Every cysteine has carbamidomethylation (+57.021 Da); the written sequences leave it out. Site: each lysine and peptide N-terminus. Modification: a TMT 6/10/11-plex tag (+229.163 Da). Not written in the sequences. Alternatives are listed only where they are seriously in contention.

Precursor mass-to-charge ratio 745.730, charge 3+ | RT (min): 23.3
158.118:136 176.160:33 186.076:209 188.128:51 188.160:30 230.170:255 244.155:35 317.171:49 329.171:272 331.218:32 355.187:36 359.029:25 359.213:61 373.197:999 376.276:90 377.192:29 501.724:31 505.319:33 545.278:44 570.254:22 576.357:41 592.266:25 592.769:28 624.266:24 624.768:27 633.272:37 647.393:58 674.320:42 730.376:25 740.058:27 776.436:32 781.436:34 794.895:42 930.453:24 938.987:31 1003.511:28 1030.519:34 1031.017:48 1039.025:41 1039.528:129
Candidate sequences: {"EGEEGAGNKEEAAEK": 0.99}
Modifications: only the fixed ones
Chemical formula: C85[13C]12H158N21[15N]3O35
Theoretical neutral mass: 2234.1635 Da
Cleavages seen: 8 of 14
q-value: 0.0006
Measured neutral mass: 2234.168 Da
Identified fragments:
230.17	intact tag
244.16	y2-H2O^2
331.22	a1
359.21	b1
376.28	y1
505.32	y2
545.28	b3
576.36	y3
647.39	y4
674.32	b4
730.38	b10^2
740.06	p-NH3^3
776.44	y5
781.44	y11^2
794.90	b11^2
930.45	b14^2
938.99	y14^2

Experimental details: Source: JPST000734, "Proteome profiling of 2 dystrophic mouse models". Origin (species): Mus musculus. Proteome profiling of tibialis anterior muscle from wild-type C57BL/6 mice and two dystrophin-deficient Duchenne muscular dystrophy models (mdx and mdx52) at three ages, with three mice per group. Each age was analysed as one TMT10 set containing all three genotypes, then fractionated by peptide isoelectric focusing. Recorded for this sample: strain: C57BL/6 background; material: tibialis anterior muscle; health: mixed: healthy and Duchenne muscular dystrophy models; time: 16 weeks of age; multiplexed genotypes: wild type, mdx, mdx52 (3 mice each); fraction: IEF fraction 31. Digestion protease: trypsin. The instrument was Q Exactive, and the fragmentation method was HCD.